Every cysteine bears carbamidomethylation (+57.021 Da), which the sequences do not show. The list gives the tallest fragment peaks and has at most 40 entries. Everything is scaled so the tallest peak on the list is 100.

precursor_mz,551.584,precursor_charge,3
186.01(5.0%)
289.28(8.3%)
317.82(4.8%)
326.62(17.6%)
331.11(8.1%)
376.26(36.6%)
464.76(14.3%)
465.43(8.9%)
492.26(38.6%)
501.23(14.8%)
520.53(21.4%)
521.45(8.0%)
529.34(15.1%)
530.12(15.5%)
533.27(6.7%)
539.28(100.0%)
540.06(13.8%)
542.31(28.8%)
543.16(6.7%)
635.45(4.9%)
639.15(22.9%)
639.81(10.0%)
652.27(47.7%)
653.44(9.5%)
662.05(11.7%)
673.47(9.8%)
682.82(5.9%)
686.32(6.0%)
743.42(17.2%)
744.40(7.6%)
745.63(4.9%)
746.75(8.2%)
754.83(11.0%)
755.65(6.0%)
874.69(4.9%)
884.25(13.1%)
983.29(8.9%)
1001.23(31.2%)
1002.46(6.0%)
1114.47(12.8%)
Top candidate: GSADPEEESVLYSNR
Chance of being right: 0.99
PTMs: none
Monoisotopic mass: 1651.7326 Da
Explained intensity: 63%
Source protein: Mitochondrial import receptor subunit TOM34 (Tomm34, Q9CYG7)
Location: 43-57
Taxon: Mus musculus
Order taken from the database: G1-S2, A3-D4, P5-E7, E8-V10, N14-R15
Annotated peaks: y4 at 539.28, y5 at 652.27, b10-H2O^2+ at 492.26, y3 at 376.26, b10 at 1001.23, b12^2+ at 639.15, y5^2+ at 326.62, b10^2+ at 501.23, b9-H2O at 884.25, b11 at 1114.47, y11^2+ at 662.05, y13^2+ at 754.83, y5 iso1 at 653.44, y2 at 289.28, b4 at 331.11, b7 at 686.32, b13^2+ at 682.82, y5-NH3 at 635.45

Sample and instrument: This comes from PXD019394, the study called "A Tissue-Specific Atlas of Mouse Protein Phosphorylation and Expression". The sample analysed here came from Mus musculus. Tissue protein extracts separated by SDS-PAGE (65 µg), gel slices digested in-gel with trypsin; phosphopeptides enriched by SCX fractionation and IMAC; LC-MS/MS on LTQ-Velos-Orbitrap. Digestion protease: trypsin. How were the ions fragmented? By CID. Expect fragment mass errors of up to 0.5 m/z.